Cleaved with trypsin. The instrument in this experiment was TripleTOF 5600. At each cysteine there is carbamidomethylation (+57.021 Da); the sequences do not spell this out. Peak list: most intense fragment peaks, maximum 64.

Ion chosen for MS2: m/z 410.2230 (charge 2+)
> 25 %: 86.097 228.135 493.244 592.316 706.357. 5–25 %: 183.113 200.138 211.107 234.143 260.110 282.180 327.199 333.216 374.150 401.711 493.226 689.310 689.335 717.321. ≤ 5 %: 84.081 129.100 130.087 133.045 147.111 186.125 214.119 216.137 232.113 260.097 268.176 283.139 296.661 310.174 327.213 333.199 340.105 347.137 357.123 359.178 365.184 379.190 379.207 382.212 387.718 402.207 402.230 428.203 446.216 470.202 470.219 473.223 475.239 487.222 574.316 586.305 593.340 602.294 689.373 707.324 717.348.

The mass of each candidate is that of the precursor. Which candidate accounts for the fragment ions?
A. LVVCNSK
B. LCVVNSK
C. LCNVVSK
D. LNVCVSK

Choice D, LNVCVSK. Match counts for b and y ions: 4 for A, 4 for B, 5 for C and 10 for D.

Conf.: 99%
Fragment annotation:
- 84.08: immonium K-NH3
- 86.10: immonium L/I
- 130.09: y1-NH3
- 133.05: immonium C(cam)
- 147.11: y1
- 186.13: NV-CO internal
- 200.14: a2
- 211.11: b2-NH3
- 214.12: NV internal
- 216.14: y2-H2O
- 228.14: b2
- 234.14: y2
- 296.66: y5²⁺
- 310.17: b3-NH3
- 327.20: b3
- 333.22: y3
- 347.14: CVS internal
- 359.18: VCV internal
- 374.15: NVC internal
- 401.71: prec-NH3²⁺
- 470.20: b4-NH3
- 475.24: y4-H2O
- 493.24: y4
- 586.31: b5
- 592.32: y5
- 689.34: y6-NH3
- 706.36: y6